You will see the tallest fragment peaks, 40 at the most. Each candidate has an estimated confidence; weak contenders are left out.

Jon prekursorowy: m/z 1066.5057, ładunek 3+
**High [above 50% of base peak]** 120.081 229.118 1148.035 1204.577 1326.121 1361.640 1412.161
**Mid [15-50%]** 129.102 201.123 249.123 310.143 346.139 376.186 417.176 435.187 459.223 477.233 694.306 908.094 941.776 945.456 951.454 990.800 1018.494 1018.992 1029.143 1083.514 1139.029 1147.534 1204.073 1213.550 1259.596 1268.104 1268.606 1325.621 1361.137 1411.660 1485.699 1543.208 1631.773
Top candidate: IDFTADQIEEFKEAFSLFDRTPTGEM[+31.9898]K (90%)
Precursor mass error: +1.3 ppm
Share of listed intensity explained: 83%
Backbone bonds with an ion: 13 of 26
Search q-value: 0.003
Protein match: Myosin light chain 4 (MYL4, P12829)
Residues: 46-72
Taxon: Homo sapiens
Residues whose order the peaks leave open: I1-D2, F11-E13, A14-L17, F18-D19, R20-T21, P22-E25, M26-K27
Assignments: y2 (310.143) | y6 (694.306) | y8 (951.454) | y10 (1213.550) | y14 (1631.773) | y17^2+ (1018.494) | y19^2+ (1147.534) | y20^2+ (1204.073) | y21^2+ (1268.104) | y22^2+ (1325.621) | y23^2+ (1361.137) | y24^2+ (1411.660) | b2 (229.118) | b3 (376.186) | b4 (477.233) | y1-H2O (129.102) | y19-NH3^2+ (1139.029) | y21-NH3^2+ (1259.596) | b4-H2O (459.223) | a2 (201.123) | FT internal (249.123) | DFTA internal (435.187) | F immonium (120.081) | y17^2+ isotope (1018.992) | y19^2+ isotope (1148.035) | y20^2+ isotope (1204.577) | y21^2+ isotope (1268.606) | y22^2+ isotope (1326.121) | y23^2+ isotope (1361.640) | y24^2+ isotope (1412.161)

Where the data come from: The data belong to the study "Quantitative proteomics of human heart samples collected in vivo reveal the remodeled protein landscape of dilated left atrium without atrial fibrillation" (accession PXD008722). Organism: Homo sapiens. Sample details: material: right atrium biopsy; clinical group: mitral valve regurgitation; fraction: 4. The proteins underwent trypsin digestion. Spectra from Q Exactive, fragmentation method HCD.